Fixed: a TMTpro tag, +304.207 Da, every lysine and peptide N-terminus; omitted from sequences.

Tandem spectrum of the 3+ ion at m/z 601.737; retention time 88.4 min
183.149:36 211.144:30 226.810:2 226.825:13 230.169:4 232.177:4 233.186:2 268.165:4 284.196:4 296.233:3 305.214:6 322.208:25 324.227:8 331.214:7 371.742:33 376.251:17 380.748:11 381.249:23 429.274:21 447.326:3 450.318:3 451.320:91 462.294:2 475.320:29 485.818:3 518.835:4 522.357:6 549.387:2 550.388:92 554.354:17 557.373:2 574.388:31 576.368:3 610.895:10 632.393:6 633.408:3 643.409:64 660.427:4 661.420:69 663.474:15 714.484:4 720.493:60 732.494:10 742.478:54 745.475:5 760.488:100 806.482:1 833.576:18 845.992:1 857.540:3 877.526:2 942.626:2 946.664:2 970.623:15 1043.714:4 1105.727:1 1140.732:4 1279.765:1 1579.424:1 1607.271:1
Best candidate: AVVSVPIIGIVK
Assignment confidence: firm
Molecular formula: C73[13C]14H153N15[15N]4O20
Theoretical neutral mass: 1802.1890 Da
Explained intensity: 80%
Bonds covered: 11 of 11
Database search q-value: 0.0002
Order not shown by the fragments: none
Matched peaks: 760.49 is b5; 550.39 is y2; 451.32 is y1; 661.42 is b4; 643.41 is b4-H2O; 720.49 is y4; 742.48 is b5-H2O; 183.15 is int(PI-CO); 574.39 is b3; 211.14 is int(PI); 475.32 is b2; 381.25 is int(PIIG); 833.58 is y5; 376.25 is b1; 970.62 is b7; 663.47 is y3; 732.49 is a5; 324.23 is int(PII); 305.21 is cleaved tag; 522.36 is y7 2+; 284.20 is int(IIG); 1043.71 is y7; 1140.73 is b9; 714.48 is y11 2+; 857.54 is b6; 447.33 is a2; 946.66 is y6; 942.63 is a7

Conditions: The digesting enzyme was trypsin. MS/MS acquired on Orbitrap Fusion Lumos.